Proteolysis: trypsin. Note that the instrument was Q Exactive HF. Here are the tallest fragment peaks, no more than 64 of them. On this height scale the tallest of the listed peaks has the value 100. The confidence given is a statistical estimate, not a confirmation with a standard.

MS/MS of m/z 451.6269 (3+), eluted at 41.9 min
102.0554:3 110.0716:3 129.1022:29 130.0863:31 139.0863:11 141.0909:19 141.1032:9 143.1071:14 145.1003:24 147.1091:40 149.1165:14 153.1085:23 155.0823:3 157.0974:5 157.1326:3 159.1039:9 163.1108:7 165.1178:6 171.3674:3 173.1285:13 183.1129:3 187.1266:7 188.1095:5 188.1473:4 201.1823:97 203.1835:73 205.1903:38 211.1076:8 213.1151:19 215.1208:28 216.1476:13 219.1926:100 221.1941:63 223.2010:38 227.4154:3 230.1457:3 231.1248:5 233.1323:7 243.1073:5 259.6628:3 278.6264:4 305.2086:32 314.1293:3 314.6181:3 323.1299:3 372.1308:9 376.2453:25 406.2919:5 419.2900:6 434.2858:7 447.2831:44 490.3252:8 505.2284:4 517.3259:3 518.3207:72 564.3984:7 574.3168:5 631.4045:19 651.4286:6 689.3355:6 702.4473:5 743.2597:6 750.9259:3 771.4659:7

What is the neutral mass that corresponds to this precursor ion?
1351.859 Da, calculated as (m/z − 1.00728) × 3.

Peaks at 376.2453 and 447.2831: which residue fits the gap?
A residue mass of 71.0371, that of alanine (A), matches the observed gap of 71.0378.

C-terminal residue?
Lysine [K].

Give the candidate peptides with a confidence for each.
[iTRAQ8plex]-AAALASLK[iTRAQ8plex] - 0.99

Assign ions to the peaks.
mz,ion
305.2086,whole tag
376.2453,b1
419.2900,a2
434.2858,y1-NH3
447.2831,b2
490.3252,a3
518.3207,b3
564.3984,y2
631.4045,b4
651.4286,y3
702.4473,b5
771.4659,b6-H2O

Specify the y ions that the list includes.
y2 and y3.

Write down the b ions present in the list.
b1, b2, b3, b4 and b5.

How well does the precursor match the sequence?
Expected m/z 451.6289; deviation -4.4 ppm.